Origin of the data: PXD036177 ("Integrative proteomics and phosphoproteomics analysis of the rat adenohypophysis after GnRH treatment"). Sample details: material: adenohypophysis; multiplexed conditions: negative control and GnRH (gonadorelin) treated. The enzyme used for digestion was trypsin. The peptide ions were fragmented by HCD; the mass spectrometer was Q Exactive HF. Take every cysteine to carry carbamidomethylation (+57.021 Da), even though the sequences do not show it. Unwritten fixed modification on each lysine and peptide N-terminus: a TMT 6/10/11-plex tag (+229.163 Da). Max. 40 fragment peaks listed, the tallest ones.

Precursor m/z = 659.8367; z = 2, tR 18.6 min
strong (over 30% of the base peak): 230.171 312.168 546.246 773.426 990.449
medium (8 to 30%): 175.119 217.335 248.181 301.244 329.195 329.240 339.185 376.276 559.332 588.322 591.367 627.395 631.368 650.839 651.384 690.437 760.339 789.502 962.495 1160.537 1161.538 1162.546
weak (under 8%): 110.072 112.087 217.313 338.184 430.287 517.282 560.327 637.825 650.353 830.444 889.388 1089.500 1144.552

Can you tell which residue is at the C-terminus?
R, arginine.

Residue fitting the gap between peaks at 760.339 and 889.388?
Observed 129.049, residue mass 129.043, matched to glutamate (E).

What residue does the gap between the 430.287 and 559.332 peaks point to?
Peak-to-peak difference 129.045; matches glutamate (E), residue mass 129.043.

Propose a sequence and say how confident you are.
VTEVDGCPGR, 99%

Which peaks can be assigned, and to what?
112.087: Imm-R-NH3, 175.119: y1, 230.171: cleaved tag, 301.244: a1, 312.168: y3-NH3, 329.195: y3, 329.240: b1, 430.287: b2, 546.246: y5, 559.332: b3, 650.839: precursor-H2O²⁺, 760.339: y7, 773.426: b5, 830.444: b6, 889.388: y8, 1144.552: b9

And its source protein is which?
Nuclear transcription factor, X-box binding-like 1 (Nfxl1, F1LNF3), residues 690 to 699 (other genes whose proteins hold it: 1).

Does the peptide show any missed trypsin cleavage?
There are none.